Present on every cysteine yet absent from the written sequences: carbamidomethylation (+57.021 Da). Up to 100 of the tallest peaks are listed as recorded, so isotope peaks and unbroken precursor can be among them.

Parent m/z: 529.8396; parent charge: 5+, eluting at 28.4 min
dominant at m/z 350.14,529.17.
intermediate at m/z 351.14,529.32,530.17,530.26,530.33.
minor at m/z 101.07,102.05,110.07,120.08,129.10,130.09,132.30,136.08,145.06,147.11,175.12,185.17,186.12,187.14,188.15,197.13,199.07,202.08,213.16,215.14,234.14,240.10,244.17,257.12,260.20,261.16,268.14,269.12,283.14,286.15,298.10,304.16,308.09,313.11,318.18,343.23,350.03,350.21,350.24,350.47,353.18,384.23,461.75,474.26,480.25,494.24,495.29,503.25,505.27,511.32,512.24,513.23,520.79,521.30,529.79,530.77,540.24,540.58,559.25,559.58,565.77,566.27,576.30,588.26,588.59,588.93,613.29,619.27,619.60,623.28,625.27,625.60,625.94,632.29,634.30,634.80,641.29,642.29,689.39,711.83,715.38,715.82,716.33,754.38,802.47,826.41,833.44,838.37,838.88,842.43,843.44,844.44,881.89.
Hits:
- ERPEELESGGMYHCHSGSKPTEK - 90%
Monoisotopic mass: 2644.1646 Da | Explained intensity: 10% | From protein: Proton-coupled zinc antiporter SLC30A8 (SLC30A8, Q8IWU4) | Location: 40-62 | Species: Homo sapiens | Order taken from the database: E1-R2, P3-E4, G10-M11, C14-H15, S16-G17, S18-K19, P20-E22
Assigned peaks: 102.05 -> a1 | 110.07 -> immonium H | 129.10 -> y1-H2O | 130.09 -> y1-NH3 | 136.08 -> immonium Y | 147.11 -> y1 | 268.14 -> b2-H2O | 269.12 -> b2-NH3 | 286.15 -> b2 | 474.26 -> y4 | 494.24 -> b4-H2O | 512.24 -> b4 | 540.24 -> y14³⁺ | 540.58 -> y14³⁺ isotope | 559.25 -> y15³⁺ | 559.58 -> y15³⁺ isotope | 565.77 -> y10²⁺ | 566.27 -> y10²⁺ isotope | 588.26 -> y16³⁺ | 588.59 -> y16³⁺ isotope | 588.93 -> y16³⁺ 2nd isotope | 623.28 -> b5-H2O | 634.30 -> y11²⁺ | 634.80 -> y11²⁺ isotope | 641.29 -> b5 | 642.29 -> b5 isotope | 689.39 -> y6 | 715.82 -> y12²⁺ | 754.38 -> b6 | 833.44 -> y8 | 838.37 -> y15²⁺ | 838.88 -> y15²⁺ isotope | 881.89 -> y16²⁺

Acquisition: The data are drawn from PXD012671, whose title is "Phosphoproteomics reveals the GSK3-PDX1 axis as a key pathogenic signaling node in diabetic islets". Organisms in this study: Homo sapiens and Mus musculus. The sample: material: pancreatic islets. Protease used: trypsin. Instrument used: Q Exactive. Fragmentation used: HCD.